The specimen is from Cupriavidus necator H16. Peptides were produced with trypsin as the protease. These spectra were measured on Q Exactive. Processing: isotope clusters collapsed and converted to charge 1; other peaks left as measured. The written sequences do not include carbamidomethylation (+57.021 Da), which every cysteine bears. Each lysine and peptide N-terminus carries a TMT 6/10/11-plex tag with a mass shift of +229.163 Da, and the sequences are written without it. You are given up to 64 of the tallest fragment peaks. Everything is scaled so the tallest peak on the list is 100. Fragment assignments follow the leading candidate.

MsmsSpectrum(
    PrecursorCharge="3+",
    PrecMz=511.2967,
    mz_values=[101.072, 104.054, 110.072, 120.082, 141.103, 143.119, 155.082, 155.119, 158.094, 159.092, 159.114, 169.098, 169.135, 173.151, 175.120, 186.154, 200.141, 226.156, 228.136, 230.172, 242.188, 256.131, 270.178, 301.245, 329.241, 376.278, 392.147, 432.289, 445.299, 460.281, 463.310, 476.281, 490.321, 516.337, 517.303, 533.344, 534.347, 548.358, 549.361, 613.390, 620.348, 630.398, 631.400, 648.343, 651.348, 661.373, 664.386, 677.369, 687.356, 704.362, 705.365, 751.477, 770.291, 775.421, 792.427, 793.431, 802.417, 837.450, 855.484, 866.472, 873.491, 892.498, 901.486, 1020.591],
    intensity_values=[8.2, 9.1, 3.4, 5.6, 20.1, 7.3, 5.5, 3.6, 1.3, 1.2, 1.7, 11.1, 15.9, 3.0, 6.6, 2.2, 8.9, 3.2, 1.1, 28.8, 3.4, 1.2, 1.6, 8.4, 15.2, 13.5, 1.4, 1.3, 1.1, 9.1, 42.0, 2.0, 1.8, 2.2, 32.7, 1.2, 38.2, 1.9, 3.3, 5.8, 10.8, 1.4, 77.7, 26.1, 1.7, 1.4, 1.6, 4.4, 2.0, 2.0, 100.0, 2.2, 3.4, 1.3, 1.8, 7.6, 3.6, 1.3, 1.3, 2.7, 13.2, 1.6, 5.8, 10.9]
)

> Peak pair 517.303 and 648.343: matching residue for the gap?
The gap equals 131.040 and corresponds to methionine (M), which has a residue mass of 131.040.

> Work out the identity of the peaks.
{"376.278": "y1", "463.310": "y2", "534.347": "y3", "631.400": "y4", "329.241": "b1", "460.281": "b2", "517.303": "b3", "648.343": "b4", "705.365": "b5", "802.417": "b6", "901.486": "b7", "445.299": "y2-H2O", "516.337": "y3-H2O", "613.390": "y4-H2O", "687.356": "b5-H2O", "301.245": "a1", "432.289": "a2", "620.348": "a4", "677.369": "a5", "873.491": "a7", "141.103": "internal PA-CO", "155.082": "internal GP", "169.098": "internal PA", "256.131": "internal PAS", "104.054": "imm M", "230.172": "cleaved tag"}

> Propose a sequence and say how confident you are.
VMGMGPVPASK
Estimated confidence: almost certain, 99%

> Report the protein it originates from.
Acetyl-CoA acetyltransferase (phaA, P14611), residues 288 to 298.

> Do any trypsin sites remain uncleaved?
Missed sites: 0.

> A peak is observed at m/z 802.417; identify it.
The m/z 802.417 peak is b6, meaning the first 6 residues (VMGMGP), charge 1+.